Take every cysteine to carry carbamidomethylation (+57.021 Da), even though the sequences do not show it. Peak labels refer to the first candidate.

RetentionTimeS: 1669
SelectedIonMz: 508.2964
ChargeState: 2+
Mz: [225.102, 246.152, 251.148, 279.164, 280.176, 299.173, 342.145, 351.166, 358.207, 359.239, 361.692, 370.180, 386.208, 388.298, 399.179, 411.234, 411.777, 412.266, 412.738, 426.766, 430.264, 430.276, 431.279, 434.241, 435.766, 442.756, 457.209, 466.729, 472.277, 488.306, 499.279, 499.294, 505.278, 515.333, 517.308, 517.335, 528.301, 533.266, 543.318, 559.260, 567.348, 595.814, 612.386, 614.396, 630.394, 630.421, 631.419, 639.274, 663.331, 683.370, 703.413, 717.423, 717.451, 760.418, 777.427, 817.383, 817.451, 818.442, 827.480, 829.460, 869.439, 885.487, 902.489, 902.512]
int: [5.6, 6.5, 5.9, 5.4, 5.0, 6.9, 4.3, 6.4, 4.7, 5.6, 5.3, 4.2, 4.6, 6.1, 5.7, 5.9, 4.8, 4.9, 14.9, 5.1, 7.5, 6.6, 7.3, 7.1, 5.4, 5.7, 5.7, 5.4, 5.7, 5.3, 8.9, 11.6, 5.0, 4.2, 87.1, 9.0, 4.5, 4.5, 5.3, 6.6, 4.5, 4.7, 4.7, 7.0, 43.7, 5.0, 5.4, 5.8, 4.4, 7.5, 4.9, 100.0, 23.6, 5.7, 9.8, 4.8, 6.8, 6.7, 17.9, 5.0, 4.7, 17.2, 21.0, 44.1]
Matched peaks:
* 246.152 = y2+
* 299.173 = b3+
* 358.207 = a4+
* 359.239 = y3+
* 386.208 = b4+
* 412.266 = y4-H2O+
* 430.276 = y4+
* 442.756 = y9-H2O++
* 499.294 = b5+
* 517.308 = y5+
* 612.386 = y6-H2O+
* 630.394 = y6+
* 717.423 = y7+
* 827.480 = y8-H2O+
* 885.487 = y9-NH3+
* 902.512 = y9+
Candidates, best first:
  LGQSLSALAR (99%)
Modified residues: none; Molecular formula: C43H78N14O14; Calculated mass: 1014.5822 Da; Intensity explained: 54%; Cleavages seen: 7 of 9; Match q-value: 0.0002; Species: Caulobacter vibrioides; Precursor neutral mass: 1014.578 Da; Peptide ends: one end was not made by the enzyme; Stretches of unproven order: G2-Q3, A9-R10

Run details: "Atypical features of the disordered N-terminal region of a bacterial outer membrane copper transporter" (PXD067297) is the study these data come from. organism=Caulobacter vibrioides NA1000. Digestion enzyme: trypsin. Instrument for these spectra: timsTOF Pro.